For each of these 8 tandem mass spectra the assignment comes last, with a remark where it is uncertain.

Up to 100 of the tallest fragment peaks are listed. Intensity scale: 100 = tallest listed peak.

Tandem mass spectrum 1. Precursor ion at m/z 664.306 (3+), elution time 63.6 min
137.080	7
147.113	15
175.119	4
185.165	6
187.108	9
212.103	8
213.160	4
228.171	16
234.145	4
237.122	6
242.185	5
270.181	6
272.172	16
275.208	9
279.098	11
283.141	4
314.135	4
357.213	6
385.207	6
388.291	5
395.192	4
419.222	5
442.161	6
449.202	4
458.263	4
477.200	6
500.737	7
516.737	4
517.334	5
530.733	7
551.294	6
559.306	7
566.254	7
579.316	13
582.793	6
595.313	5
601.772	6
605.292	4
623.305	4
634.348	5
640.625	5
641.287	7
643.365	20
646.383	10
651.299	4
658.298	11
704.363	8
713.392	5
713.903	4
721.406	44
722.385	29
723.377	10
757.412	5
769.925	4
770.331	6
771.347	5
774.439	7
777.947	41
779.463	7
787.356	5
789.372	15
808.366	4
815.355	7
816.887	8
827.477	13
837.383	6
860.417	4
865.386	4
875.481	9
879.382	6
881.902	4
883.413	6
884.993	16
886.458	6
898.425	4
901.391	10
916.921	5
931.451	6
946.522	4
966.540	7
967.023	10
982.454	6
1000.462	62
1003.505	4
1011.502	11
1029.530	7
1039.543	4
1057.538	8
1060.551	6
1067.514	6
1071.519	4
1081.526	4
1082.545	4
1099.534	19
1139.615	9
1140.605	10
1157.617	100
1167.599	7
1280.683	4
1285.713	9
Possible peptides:
* ASAEGPLLGPEAAPSGEGAGSK, carrying a calcium ion in place of two protons (+37.947 Da) at an undetermined site: tentative, 40%
Peak assignments: 147.113 -> y1, 789.372 -> y9, 658.298 -> p-H2O+++, 212.103 -> b3-H2O, 816.887 -> y18++, 137.080 -> y3-H2O++, 931.451 -> y11, 916.921 -> y20++, 640.625 -> y21+++, 419.222 -> y5, 395.192 -> y9++, 234.145 -> y2, 860.417 -> y10, 808.366 -> y18-NH3++, 605.292 -> y7

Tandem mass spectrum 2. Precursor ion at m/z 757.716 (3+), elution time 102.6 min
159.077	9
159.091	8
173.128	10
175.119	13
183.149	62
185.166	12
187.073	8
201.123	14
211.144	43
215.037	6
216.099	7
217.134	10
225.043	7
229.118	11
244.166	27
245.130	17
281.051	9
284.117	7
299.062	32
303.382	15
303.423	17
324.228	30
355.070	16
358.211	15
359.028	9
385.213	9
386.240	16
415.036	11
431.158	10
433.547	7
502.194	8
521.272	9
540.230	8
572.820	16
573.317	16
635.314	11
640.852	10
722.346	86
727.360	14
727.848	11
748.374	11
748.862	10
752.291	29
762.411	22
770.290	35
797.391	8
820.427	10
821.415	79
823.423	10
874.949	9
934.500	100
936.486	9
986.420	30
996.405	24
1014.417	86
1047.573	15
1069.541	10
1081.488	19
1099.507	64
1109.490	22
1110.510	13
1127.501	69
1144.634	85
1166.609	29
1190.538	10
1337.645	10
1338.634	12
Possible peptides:
* EGFDALDPFIPILVSNYNPK plus a sodium ion in place of a proton (+21.982 Da), site not determined: good, 90%
Organism: Homo sapiens
Peak assignments: 934.500 -> y8, 722.346 -> y6, 1014.417 -> b9, 1144.634 -> y10, 821.415 -> y7, 1127.501 -> b10, 1099.507 -> a10, 183.149 -> IP-CO internal, 211.144 -> IP internal, 770.290 -> b7, 986.420 -> a9, 324.228 -> IPI internal, 752.291 -> b7-H2O, 244.166 -> y2, 996.405 -> b9-H2O, 1109.490 -> b10-H2O, 245.130 -> PF internal, 573.317 -> y10++ isotope, 572.820 -> y10++, 358.211 -> y3, 1047.573 -> y9, 201.123 -> LD-CO internal, 229.118 -> LD internal, 635.314 -> y5, 217.134 -> PF-CO internal, 1337.645 -> b12, 521.272 -> y4, 159.077 -> a2, 187.073 -> b2

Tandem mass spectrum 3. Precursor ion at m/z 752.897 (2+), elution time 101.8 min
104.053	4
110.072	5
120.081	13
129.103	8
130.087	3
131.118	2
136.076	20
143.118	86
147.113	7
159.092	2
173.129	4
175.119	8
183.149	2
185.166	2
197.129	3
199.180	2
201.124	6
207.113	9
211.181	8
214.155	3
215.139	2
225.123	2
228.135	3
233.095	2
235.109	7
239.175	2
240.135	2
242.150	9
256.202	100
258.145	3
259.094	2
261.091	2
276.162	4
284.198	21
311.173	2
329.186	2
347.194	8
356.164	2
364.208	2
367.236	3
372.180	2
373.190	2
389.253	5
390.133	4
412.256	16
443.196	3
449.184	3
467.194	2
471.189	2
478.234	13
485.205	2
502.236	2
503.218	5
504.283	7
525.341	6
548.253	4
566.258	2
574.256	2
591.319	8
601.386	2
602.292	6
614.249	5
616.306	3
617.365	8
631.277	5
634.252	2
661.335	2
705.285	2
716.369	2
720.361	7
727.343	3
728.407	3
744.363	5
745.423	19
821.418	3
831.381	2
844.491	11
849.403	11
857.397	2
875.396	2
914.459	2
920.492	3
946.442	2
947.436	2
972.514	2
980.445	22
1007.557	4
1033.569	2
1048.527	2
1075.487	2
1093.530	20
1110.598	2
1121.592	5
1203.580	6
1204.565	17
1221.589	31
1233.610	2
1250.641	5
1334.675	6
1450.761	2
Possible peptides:
* (cam)-LIQLMEEIMAEK: good, 85%
Chemical formula: C65H113N15O21S2 | Organism: Homo sapiens
Peak assignments: 256.202 -> a2, 143.118 -> a1, 1221.589 -> y10, 980.445 -> y8, 284.198 -> b2, 1093.530 -> y9, 1204.565 -> y10-NH3, 412.256 -> b3, 478.234 -> y4, 849.403 -> y7, 242.150 -> IQ internal, 591.319 -> y5, 129.103 -> y1-H2O, 347.194 -> y3, 147.113 -> y1, 720.361 -> y6, 602.292 -> y10-H2O++, 525.341 -> b4, 1203.580 -> y10-H2O, 1334.675 -> y11, 503.218 -> LMEE internal, 104.053 -> M immonium, 390.133 -> MEE internal, 258.145 -> y2-H2O, 214.155 -> IQ-CO internal, 130.087 -> y1-NH3, 259.094 -> EE internal, 372.180 -> EEI internal, 261.091 -> ME internal, 914.459 -> b7, 502.236 -> QLME internal, 329.186 -> y3-H2O, 373.190 -> QLM internal, 233.095 -> ME-CO internal

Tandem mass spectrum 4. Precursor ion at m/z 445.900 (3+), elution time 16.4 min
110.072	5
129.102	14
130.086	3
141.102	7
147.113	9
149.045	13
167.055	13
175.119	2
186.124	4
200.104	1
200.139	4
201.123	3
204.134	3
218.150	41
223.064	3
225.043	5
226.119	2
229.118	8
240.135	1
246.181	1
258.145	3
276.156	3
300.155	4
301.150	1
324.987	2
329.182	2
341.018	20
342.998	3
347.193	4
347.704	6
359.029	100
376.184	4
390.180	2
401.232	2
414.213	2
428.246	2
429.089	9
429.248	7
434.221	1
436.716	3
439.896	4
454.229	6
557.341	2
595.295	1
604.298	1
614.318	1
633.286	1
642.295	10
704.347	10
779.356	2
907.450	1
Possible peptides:
* GGR(me2)GGGGDHKPQGK: speculative, 35%
Peak assignments: 129.102 -> y1-H2O, 642.295 -> b8, 147.113 -> y1, 429.248 -> y4, 347.704 -> y6++, 454.229 -> b10++, 110.072 -> H immonium, 439.896 -> p-H2O+++, 186.124 -> y2-H2O, 130.086 -> y1-NH3, 204.134 -> y2, 557.341 -> y5, 390.180 -> b9++, 779.356 -> b9, 595.295 -> b13++, 907.450 -> b10

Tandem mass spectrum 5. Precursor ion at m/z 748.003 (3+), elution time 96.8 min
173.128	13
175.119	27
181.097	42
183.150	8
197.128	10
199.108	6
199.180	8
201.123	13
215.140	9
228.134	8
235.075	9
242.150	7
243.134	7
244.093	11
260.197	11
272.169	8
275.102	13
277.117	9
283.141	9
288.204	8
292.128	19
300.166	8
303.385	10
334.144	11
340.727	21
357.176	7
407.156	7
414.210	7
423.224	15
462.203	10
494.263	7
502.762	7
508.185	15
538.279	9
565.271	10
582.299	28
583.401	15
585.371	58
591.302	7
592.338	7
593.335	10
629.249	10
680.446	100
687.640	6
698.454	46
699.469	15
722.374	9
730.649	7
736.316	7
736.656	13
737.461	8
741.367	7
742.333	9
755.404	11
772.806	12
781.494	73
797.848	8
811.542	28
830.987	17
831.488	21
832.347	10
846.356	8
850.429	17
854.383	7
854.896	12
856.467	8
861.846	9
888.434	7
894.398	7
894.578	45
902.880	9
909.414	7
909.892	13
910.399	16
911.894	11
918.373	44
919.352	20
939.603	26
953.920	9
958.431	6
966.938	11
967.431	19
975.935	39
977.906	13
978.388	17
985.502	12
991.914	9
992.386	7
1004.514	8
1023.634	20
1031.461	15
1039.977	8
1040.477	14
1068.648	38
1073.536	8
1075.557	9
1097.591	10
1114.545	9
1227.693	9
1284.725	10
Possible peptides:
* YQDQLEAEIEETYANFIK and a calcium ion in place of two protons (+37.947 Da), position not fixed by the fragments: good, 90%
Organism: Homo sapiens
Peak assignments: 975.935 -> y16++, 292.128 -> b2, 967.431 -> y16-NH3++, 910.399 -> y15-NH3++ isotope, 1031.461 -> y17-NH3++, 1040.477 -> y17++ isotope, 275.102 -> b2-NH3, 909.892 -> y15-NH3++, 985.502 -> y8, 260.197 -> y2, 966.938 -> y16-H2O++, 755.404 -> y6, 742.333 -> p-NH3+++, 1114.545 -> y9, 797.848 -> y13++, 856.467 -> y7, 1039.977 -> y17++, 592.338 -> y5, 407.156 -> b3, 854.383 -> y14++, 909.414 -> y15-H2O++

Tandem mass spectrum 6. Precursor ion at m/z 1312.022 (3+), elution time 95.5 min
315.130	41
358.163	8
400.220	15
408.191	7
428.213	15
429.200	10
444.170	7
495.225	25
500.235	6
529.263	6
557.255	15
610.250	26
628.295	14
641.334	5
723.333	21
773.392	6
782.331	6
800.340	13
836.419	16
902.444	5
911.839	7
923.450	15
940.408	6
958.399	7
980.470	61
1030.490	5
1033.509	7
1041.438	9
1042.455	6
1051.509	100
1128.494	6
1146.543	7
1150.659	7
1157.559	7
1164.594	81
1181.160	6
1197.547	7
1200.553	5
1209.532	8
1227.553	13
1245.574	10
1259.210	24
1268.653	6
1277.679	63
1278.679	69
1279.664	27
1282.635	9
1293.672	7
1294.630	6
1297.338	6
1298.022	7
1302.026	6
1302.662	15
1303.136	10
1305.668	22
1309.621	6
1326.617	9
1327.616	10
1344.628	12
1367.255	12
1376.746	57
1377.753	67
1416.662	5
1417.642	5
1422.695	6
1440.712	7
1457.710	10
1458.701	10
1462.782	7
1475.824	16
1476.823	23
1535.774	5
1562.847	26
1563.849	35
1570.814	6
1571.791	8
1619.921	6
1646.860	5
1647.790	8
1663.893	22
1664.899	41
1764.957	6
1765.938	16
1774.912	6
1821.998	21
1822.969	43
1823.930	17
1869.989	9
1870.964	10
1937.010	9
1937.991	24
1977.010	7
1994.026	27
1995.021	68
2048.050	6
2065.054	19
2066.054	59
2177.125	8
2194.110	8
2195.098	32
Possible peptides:
* ESAWILQQEDTDRPSISSNRPWGLVSLLLPSAPNR via the M+1 peak: speculative, 30%
Peak assignments: 1822.969 -> b33++, 1664.899 -> y30-H2O++, 1259.210 -> y23++, 1305.668 -> p-H2O+++, 1367.255 -> y25++, 1870.964 -> b34-H2O++, 1327.616 -> b23++, 1157.559 -> b20++, 1197.547 -> b21-NH3++, 1181.160 -> y22++, 1619.921 -> y15, 1200.553 -> b10, 1646.860 -> b29++, 641.334 -> y6

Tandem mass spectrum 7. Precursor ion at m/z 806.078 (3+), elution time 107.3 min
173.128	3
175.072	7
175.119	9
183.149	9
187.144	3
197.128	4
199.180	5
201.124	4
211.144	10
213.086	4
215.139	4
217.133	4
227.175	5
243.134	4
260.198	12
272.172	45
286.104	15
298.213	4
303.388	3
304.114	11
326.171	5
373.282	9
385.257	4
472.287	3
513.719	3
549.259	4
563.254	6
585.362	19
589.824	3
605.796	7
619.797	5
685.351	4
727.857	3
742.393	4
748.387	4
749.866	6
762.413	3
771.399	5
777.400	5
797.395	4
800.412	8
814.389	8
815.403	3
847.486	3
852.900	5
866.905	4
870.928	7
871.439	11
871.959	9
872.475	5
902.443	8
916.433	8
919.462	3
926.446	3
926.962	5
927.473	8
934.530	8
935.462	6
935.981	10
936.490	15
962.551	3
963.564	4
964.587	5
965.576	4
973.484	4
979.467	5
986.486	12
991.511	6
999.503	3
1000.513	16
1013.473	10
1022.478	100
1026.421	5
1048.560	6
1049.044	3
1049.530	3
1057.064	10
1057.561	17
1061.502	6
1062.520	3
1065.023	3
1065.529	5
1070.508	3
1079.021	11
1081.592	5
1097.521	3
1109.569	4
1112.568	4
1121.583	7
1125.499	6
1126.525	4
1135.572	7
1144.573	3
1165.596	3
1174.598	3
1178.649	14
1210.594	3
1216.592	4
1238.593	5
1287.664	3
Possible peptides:
* SSELEESLLVLPFSYVPDILK + a calcium ion in place of two protons (+37.947 Da) (site open): good, 90%
Organism: Homo sapiens
Peak assignments: 585.362 -> y5, 1057.561 -> y18++ isotope, 1000.513 -> y17++, 286.104 -> b3-H2O, 1178.649 -> y10, 260.198 -> y2, 304.114 -> b3, 1057.064 -> y18++, 373.282 -> y3, 927.473 -> y16-NH3++, 800.412 -> p-NH3+++, 934.530 -> y8, 1121.583 -> y19++, 175.072 -> b2, 991.511 -> y17-H2O++, 1125.499 -> b10, 1048.560 -> y18-NH3++, 1238.593 -> b11, 1081.592 -> y9, 1026.421 -> b9, 326.171 -> PDI internal, 1112.568 -> y19-H2O++, 847.486 -> y7, 589.824 -> y10++, 187.144 -> y3++, 1210.594 -> a11

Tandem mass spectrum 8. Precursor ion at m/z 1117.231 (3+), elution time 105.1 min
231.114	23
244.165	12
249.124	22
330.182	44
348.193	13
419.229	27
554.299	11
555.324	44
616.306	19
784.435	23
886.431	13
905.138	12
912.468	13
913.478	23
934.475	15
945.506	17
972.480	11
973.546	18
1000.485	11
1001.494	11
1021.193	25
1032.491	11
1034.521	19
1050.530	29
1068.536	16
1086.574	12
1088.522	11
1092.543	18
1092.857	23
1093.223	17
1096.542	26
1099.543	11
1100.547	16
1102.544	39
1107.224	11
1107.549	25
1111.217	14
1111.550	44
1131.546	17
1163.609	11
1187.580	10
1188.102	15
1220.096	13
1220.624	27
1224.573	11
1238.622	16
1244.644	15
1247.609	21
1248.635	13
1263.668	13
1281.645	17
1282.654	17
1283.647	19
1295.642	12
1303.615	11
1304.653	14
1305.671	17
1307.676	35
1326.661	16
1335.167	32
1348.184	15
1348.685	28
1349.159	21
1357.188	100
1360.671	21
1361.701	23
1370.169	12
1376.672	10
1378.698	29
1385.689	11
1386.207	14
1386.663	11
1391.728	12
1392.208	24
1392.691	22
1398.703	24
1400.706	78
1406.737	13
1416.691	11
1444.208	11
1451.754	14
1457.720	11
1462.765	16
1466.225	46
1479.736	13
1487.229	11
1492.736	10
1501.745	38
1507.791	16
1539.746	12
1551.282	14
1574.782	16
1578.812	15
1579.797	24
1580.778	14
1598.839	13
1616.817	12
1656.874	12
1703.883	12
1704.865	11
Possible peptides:
* FTVAMSPELIQQFLQATVSGLHETQPPSVR with a potassium ion in place of a proton (+37.956 Da); the site is not settled: good, 90%
Organism: Homo sapiens
Peak assignments: 1357.188 -> y24++, 1400.706 -> y25++, 1466.225 -> y26++, 1111.550 -> p-NH3+++, 555.324 -> y5, 330.182 -> b3-H2O, 1501.745 -> y27++, 1307.676 -> y12, 1050.530 -> y9, 1348.685 -> y24-NH3++, 419.229 -> b4, 1220.624 -> y11, 1392.208 -> y25-NH3++, 231.114 -> b2-H2O, 784.435 -> y7, 913.478 -> y8, 249.124 -> b2, 1034.521 -> y28+++, 1507.791 -> y14, 1348.184 -> y24-H2O++, 1578.812 -> y15, 1551.282 -> y28++, 1111.217 -> p-H2O+++, 1406.737 -> y13, 348.193 -> b3, 1001.494 -> y27+++, 1457.720 -> y26-NH3++, 1163.609 -> y10, 1492.736 -> y27-H2O++

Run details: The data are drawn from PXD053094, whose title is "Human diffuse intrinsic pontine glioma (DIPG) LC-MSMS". Species: Homo sapiens. The sample: material: anti-Flag immunoprecipitate from whole-cell lysate; extract: Flag affinity pull-down, SDS-PAGE gel bands. For digestion, trypsin was used. Spectra were acquired by HCD fragmentation; the instrument was Q Exactive HF.